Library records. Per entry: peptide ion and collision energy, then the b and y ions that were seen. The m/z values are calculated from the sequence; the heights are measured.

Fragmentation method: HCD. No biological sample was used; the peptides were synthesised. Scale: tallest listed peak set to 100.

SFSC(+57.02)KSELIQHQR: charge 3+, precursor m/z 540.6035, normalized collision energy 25
175.119		2 (y1);
220.622		3 (y3^2);
235.108		16 (b2);
284.651		4 (y4^2);
303.178		6 (y2);
322.140		2 (b3);
341.193		6 (y5^2);
397.735		7 (y6^2);
413.674		1 (b7^2);
440.236		20 (y3);
462.257		1 (y7^2);
470.216		5 (b8^2);
482.170		1 (b4);
505.773		5 (y8^2);
526.758		2 (b9^2);
568.295		34 (y4);
569.820		7 (y9^2);
590.787		1 (b10^2);
610.265		1 (b5);
649.835		13 (y10^2);
659.316		4 (b11^2);
681.379		8 (y5);
693.351		100 (y11^2);
697.297		1 (b6);
723.346		3 (b12^2);
766.886		3 (y12^2);
794.463		2 (y6);
826.340		7 (b7);
923.506		1 (y7);
939.424		14 (b8);
1010.538		1 (y8);
1052.508		3 (b9);
1180.567		1 (b10)

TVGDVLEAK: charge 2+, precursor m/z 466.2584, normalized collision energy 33
147.113		9 (y1);
201.123		28 (b2);
218.150		29 (y2);
258.145		2 (b3);
347.193		20 (y3);
373.172		3 (b4);
415.735		1 (y8^2);
460.277		19 (y4);
559.345		21 (y5);
674.372		6 (y6);
714.367		1 (b7);
731.393		100 (y7);
830.462		6 (y8)

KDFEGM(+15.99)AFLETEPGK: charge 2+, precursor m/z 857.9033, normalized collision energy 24
147.113		6 (y1);
204.134		5 (y2);
244.129		6 (b2);
301.187		100 (y3);
391.198		4 (b3);
430.230		6 (y4);
520.240		7 (b4);
531.277		12 (y5);
577.262		1 (b5);
643.292		1 (b11^2);
660.320		9 (y6);
724.297		3 (b6);
736.342		2 (y13^2);
756.340		1 (b13^2);
773.404		7 (y7);
784.851		1 (b14^2);
795.334		5 (b7);
920.472		6 (y8);
942.403		5 (b8);
991.509		7 (y9);
1055.487		5 (b9);
1138.545		1 (y10);
1184.529		6 (b10);
1195.566		8 (y11);
1285.577		3 (b11);
1324.609		3 (y12);
1414.620		27 (b12);
1471.677		3 (y13);
1568.694		1 (b14);
1586.704		6 (y14)

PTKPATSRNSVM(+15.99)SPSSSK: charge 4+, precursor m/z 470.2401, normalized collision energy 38
147.113		20 (y1);
199.108		28 (b2);
234.145		32 (y2);
248.150		3 (b5^2);
253.134		34 (y5^2);
318.510		5 (b9^3);
321.177		35 (y3);
327.203		23 (b3);
347.521		32 (b10^3);
380.544		7 (b11^3);
408.209		53 (y4);
429.556		5 (b12^3);
477.262		10 (b9^2);
490.917		5 (b14^3);
505.262		100 (y5);
520.778		57 (b10^2);
570.312		39 (b11^2);
592.294		46 (y6);
594.300		4 (y17^3);
641.806		5 (y12^2);
643.830		5 (b12^2);
687.346		9 (b13^2);
692.330		4 (y13^2);
735.872		5 (b14^2);
739.329		12 (y7);
776.375		4 (y15^2)

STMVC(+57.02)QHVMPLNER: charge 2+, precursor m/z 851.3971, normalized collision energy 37
175.119		50 (y1);
189.087		10 (b2);
304.162		14 (y2);
320.127		26 (b3);
419.196		9 (b4);
628.341		99 (y5);
759.382		100 (y6);
844.344		11 (b7);
858.450		83 (y7);
995.509		64 (y8);
1123.568		30 (y9);
1283.598		50 (y10);
1284.590		17 (b11)

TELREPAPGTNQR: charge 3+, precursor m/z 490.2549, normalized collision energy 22
175.119		1 (y1);
231.098		11 (b2);
336.675		100 (y6^2);
363.693		7 (b6^2);
399.211		35 (b7^2);
417.220		2 (y3);
447.738		4 (b8^2);
476.248		4 (b9^2);
485.241		6 (y9^2);
518.268		3 (y4);
526.772		1 (b10^2);
563.292		3 (y10^2);
575.290		9 (y5);
619.834		25 (y11^2);
629.325		5 (b5);
647.823		2 (b12^2);
672.342		51 (y6);
684.355		3 (y12^2);
797.415		45 (b7)

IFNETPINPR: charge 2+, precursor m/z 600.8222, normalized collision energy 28
175.119		1 (y1);
261.160		28 (b2);
272.172		15 (y2);
298.679		3 (y5^2);
349.203		2 (y6^2);
375.203		12 (b3);
386.215		7 (y3);
470.746		2 (y8^2);
499.299		2 (y4);
504.245		7 (b4);
544.280		5 (y9^2);
596.352		100 (y5);
605.293		6 (b5);
697.399		43 (y6);
702.346		1 (b6);
815.430		1 (b7);
826.442		22 (y7);
929.473		1 (b8);
940.485		65 (y8);
1087.553		8 (y9)

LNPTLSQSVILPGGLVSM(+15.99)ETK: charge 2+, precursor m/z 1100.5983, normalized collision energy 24
147.113		1 (y1);
228.134		4 (b2);
248.160		2 (y2);
377.203		2 (y3);
426.235		5 (b4);
524.238		2 (y4);
539.319		7 (b5);
611.271		7 (y5);
626.351		5 (b6);
710.339		4 (y6);
754.409		8 (b7);
823.423		4 (y7);
841.441		7 (b8);
880.444		2 (y8);
937.466		3 (y9);
940.510		14 (b9);
987.035		46 (y19^2);
1034.519		100 (y10);
1053.594		22 (b10);
1147.603		37 (y11);
1166.678		20 (b11);
1260.687		31 (y12);
1359.755		9 (y13);
1446.787		12 (y14);
1574.846		4 (y15);
1661.878		13 (y16);
1774.962		2 (y17)

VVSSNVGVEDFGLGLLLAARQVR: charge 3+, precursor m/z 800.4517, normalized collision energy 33
175.119		4 (y1);
199.144		16 (b2);
274.187		1 (y2);
286.176		4 (b3);
373.208		1 (b4);
402.246		1 (y3);
463.798		1 (y8^2);
487.251		7 (b5);
548.851		1 (y10^2);
586.320		4 (b6);
633.904		3 (y12^2);
643.341		1 (b7);
700.421		1 (y6);
707.438		27 (y13^2);
764.952		9 (y14^2);
829.473		26 (y15^2);
879.007		11 (y16^2);
907.518		100 (y17^2);
957.052		21 (y18^2);
1014.073		11 (y19^2);
1057.589		11 (y20^2);
1063.584		1 (b21^2);
1101.105		45 (y21^2);
1150.640		2 (y22^2)

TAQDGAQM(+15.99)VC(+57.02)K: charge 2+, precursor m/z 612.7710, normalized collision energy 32
147.113		32 (y1);
173.092		60 (b2);
301.151		19 (b3);
307.143		55 (y2);
405.186		6 (y7^2);
406.212		22 (y3);
416.178		19 (b4);
526.729		35 (y9^2);
553.247		32 (y4);
562.247		5 (y10^2);
681.306		32 (y5);
752.343		18 (y6);
809.364		68 (y7);
819.330		7 (b8);
924.391		100 (y8);
1052.450		29 (y9)